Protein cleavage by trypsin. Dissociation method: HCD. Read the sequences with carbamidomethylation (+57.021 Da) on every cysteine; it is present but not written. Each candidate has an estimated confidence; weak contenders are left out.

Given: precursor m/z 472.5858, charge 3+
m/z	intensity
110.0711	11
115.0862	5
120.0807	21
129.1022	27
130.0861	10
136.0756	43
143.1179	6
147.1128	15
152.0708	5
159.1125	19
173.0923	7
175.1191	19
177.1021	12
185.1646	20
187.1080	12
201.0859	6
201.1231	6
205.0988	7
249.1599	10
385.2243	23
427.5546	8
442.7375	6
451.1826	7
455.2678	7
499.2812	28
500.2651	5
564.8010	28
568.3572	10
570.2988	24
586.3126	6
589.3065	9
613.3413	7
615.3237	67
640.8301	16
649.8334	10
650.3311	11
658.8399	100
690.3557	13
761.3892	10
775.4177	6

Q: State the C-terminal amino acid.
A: Residue: arginine (R).

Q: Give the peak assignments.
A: y1 +R at 175.1191 | y5 at 613.3413 | y6²⁺ +R at 385.2243 | y7²⁺ +D at 442.7375 | y8²⁺ +L at 499.2812 | y9²⁺ +M at 564.8010 | y10²⁺ +T at 615.3237 | y11²⁺ +S at 658.8399 | b2 +VS at 187.1080 | y11-H2O²⁺ at 649.8334 | y11-NH3²⁺ at 650.3311 | a2 at 159.1125 | immonium H at 110.0711

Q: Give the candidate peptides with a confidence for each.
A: VSTMLDRLHSTR
How sure: very high

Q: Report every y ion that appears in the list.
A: y1, y5, y6, y7, y8, y9, y10 and y11.

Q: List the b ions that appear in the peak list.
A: b2.